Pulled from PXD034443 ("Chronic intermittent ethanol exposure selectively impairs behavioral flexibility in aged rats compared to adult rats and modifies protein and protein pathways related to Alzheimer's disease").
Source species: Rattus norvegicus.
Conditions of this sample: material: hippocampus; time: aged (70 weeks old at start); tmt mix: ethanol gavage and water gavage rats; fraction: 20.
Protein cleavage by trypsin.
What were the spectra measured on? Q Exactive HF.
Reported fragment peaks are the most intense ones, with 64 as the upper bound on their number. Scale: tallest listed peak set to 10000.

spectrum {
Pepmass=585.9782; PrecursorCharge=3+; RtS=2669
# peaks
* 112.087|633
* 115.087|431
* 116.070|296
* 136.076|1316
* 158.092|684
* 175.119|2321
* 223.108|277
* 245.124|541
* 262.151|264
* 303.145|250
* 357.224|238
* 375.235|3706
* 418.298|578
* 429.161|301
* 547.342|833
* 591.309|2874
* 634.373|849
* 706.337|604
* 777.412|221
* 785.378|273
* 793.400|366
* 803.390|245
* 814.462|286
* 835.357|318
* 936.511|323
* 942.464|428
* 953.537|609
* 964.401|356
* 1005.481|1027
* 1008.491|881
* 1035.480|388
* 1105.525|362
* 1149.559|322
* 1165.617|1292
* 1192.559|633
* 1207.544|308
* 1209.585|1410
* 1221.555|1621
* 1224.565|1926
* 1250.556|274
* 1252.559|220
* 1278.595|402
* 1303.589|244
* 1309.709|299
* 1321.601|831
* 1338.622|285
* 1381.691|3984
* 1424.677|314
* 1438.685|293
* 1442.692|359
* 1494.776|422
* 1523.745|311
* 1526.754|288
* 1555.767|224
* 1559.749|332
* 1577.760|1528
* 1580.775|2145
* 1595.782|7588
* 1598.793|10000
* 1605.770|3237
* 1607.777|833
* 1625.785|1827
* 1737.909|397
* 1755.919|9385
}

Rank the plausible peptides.
(tmtpro)-LESYRPDTDLSR, 0.99

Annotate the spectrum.
112.087 = Imm-R-NH3, 136.076 = Imm-Y, 158.092 = y1-NH3, 175.119 = y1, 245.124 = y2-NH3, 262.151 = y2, 357.224 = y3-H2O, 375.235 = y3, 418.298 = b1, 429.161 = internal-PDTD, 547.342 = b2, 591.309 = y5, 634.373 = b3, 706.337 = y6, 785.378 = y7-H2O, 803.390 = y7, 936.511 = b5-NH3, 942.464 = y8-NH3, 953.537 = b5, 1105.525 = y9-NH3, 1165.617 = b7, 1192.559 = y10-NH3, 1209.585 = y10, 1321.601 = y11-NH3, 1338.622 = y11, 1381.691 = b9, 1494.776 = b10, 1755.919 = parent